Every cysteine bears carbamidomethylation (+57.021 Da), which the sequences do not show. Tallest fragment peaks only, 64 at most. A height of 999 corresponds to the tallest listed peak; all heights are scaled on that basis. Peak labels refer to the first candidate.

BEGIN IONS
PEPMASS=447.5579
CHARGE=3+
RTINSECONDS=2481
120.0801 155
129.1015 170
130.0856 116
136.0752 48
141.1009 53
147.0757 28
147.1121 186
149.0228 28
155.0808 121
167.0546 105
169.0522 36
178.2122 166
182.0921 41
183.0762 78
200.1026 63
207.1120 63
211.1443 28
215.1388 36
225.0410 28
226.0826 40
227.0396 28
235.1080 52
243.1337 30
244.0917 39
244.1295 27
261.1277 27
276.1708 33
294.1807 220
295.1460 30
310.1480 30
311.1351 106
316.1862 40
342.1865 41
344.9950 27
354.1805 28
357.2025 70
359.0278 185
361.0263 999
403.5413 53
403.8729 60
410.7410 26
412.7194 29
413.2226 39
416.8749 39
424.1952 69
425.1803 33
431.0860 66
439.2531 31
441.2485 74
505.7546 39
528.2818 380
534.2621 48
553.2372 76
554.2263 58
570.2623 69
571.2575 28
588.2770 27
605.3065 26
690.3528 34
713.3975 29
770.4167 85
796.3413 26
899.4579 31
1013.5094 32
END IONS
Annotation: 147.1121 -> y1 +K, 294.1807 -> y2 +F, 441.2485 -> y3 +F, 528.2818 -> y4 +S, 770.4167 -> y5 +K[GG], 899.4579 -> y6 +E, 1013.5094 -> y7 +N, 200.1026 -> b2 +QA, 129.1015 -> y1-H2O, 130.0856 -> y1-NH3, 276.1708 -> y2-H2O, 182.0921 -> b2-H2O, 183.0762 -> b2-NH3, 310.1480 -> b3-H2O, 311.1351 -> b3-NH3, 424.1952 -> b4-H2O, 425.1803 -> b4-NH3, 553.2372 -> b5-H2O, 554.2263 -> b5-NH3, 120.0801 -> F immonium
First choice: QAQNEK[GG]SFFK, high, 99%
PTMs: a diglycine remnant of ubiquitin on K6
Chemical formula: C59H89N17O19
Calculated monoisotopic mass: 1339.6521 Da
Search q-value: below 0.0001
Source protein: ATPase WRNIP1 (WRNIP1, Q96S55)
Species: Homo sapiens
Measured neutral mass: 1339.652 Da

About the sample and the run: The sample originates from Homo sapiens. Recorded for this sample: strain: HEK293T; material: cells; genotype: mysterin wild type overexpression; extract: K-ε-GG ubiquitin remnant peptide enrichment. The peptides come from proteins digested with trypsin. Tandem mass spectra were obtained on Orbitrap Fusion Lumos by means of HCD fragmentation.